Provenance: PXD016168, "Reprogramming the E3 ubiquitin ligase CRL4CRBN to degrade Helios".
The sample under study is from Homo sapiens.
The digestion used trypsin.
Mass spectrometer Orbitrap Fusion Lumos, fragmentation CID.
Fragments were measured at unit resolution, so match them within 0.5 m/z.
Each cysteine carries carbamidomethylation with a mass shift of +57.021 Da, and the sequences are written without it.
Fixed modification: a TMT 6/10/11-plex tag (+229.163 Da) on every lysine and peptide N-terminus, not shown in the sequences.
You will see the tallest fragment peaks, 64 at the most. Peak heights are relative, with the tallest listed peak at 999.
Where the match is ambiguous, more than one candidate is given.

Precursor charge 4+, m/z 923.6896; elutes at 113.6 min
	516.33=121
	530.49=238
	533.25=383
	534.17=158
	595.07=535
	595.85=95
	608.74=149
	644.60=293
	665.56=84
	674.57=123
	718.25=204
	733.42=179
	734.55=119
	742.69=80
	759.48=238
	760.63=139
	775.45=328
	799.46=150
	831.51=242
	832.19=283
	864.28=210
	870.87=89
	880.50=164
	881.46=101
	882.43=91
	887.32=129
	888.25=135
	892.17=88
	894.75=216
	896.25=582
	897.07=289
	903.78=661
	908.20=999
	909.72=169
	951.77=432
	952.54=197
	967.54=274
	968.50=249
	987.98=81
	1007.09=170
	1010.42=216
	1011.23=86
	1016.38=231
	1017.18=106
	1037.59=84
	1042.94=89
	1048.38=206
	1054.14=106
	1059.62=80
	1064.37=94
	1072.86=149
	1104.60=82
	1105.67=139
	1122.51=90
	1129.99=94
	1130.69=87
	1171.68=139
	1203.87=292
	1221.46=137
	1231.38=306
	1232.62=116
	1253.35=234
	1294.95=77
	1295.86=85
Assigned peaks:
  533.25 y4
  733.42 y6
  880.50 y7
  967.54 y8
  1104.60 y9
  674.57 y11++
  951.77 y16++
  1072.86 y18++
  759.48 b5
  1059.62 b7
  595.07 b8++
  644.60 b9++
  831.51 b12++
  896.25 b13++
  1294.95 b20++
  530.49 b3 or b7++
  1016.38 y17++ or b24+++
  534.17 y4 isotope
  760.63 b5 isotope
  881.46 y7 isotope
Assignment: VSNTQYHEVM(+15.99)NLEPENTLDQHSFSLPTCR
Confidence: 0.99
Alternatives: none
Modified residues: oxidation on M10
Elemental formula: C154[13C]4H244N43[15N]O54S2
Error: +1.3 ppm
Intensity explained: 37%
Bond coverage: 13 of 28
From protein: Centromere/kinetochore protein zw10 homolog (ZW10, O43264)
Location: 450-478
Species: Homo sapiens
Measured neutral mass: 3690.729 Da